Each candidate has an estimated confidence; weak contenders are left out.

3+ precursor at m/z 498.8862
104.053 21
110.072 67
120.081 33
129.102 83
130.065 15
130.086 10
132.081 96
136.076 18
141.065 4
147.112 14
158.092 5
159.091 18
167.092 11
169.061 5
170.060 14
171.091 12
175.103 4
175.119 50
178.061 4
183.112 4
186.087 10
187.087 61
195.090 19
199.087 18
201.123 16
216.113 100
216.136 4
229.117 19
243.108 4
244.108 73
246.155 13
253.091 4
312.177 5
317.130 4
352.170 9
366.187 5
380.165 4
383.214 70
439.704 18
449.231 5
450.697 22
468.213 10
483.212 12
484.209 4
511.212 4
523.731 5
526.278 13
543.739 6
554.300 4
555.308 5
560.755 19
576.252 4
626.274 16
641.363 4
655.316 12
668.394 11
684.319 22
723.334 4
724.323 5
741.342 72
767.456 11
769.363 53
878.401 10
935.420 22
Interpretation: GWMGQGHGWDHAR [near certain]
Chemical formula: C65H87N23O17S; Calculated mass: 1493.6371 Da; Intensity explained: 50%; Cleavages seen: 9 of 12; From protein: Ig-like domain-containing protein (DPMN_161656, A0A9D4EQ48); Protein's organism: Dreissena polymorpha; Measured neutral mass: 1493.637 Da
Assignments: y1 (175.119) | y2 (246.155) | y3 (383.214) | y5 (684.319) | y6 (741.342) | y7 (878.401) | y7^2 (439.704) | y8 (935.420) | y8^2 (468.213) | y10^2 (560.755) | y11^2 (626.274) | b2 (244.108) | y1-NH3 (158.092) | y3-NH3 (366.187) | y6-H2O (723.334) | y9-NH3^2 (523.731) | a2 (216.113) | int(GQ) (186.087) | int(GQG) (243.108) | int(DH) (253.091) | int(MGQ) (317.130) | int(GQGH) (380.165) | Imm-M (104.053) | Imm-H (110.072) | Imm-W (159.091)

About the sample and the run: The specimen is from Dreissena polymorpha. Digestion: trypsin. Instrument | Q Exactive HF.